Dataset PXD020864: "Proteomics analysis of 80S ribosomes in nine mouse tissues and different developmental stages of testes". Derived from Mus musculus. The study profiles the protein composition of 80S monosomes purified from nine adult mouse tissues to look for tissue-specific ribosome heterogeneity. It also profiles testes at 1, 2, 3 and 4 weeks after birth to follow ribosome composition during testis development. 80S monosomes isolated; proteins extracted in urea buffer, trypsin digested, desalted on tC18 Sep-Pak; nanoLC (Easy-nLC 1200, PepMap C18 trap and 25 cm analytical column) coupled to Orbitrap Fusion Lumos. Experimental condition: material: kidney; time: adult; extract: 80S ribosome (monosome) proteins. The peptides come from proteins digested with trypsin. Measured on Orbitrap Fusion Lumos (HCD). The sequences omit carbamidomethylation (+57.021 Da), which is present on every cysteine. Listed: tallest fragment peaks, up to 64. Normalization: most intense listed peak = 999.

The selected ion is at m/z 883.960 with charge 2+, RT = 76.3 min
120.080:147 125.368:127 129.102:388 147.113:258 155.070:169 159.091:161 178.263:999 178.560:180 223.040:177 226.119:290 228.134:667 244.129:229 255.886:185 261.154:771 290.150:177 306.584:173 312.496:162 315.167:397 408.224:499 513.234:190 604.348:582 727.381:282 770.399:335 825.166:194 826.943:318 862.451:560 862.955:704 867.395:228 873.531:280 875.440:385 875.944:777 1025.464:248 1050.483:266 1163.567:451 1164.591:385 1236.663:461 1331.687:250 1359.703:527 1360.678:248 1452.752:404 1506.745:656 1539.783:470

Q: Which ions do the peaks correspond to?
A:
147.113 → y1
261.154 → y2
408.224 → y3
604.348 → y5
873.531 → y7
1236.663 → y10
1452.752 → y12
1539.783 → y13
770.399 → y13++
826.943 → y14++
228.134 → b2
315.167 → b3
1050.483 → b9
1163.567 → b10
1359.703 → b12
1506.745 → b13
129.102 → y1-H2O
244.129 → y2-NH3
513.234 → b5-H2O
875.440 → prec-NH3++
120.080 → imm F
875.944 → prec-NH3++ isotope

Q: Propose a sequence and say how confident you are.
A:
1. (+43.01)-ALSSESFERLPVFNK - fairly high

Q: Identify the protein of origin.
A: [Pyruvate dehydrogenase (acetyl-transferring)] kinase isozyme 3, mitochondrial (Pdk3, Q922H2), residues 360 to 374.

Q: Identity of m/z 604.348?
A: m/z 604.348 represents y5, namely the last 5 residues (PVFNK), charge 1+.

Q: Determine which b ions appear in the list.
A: b2, b3, b9, b10, b12 and b13.

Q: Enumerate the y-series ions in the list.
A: y1, y2, y3, y5, y7, y10, y12, y13 and y14.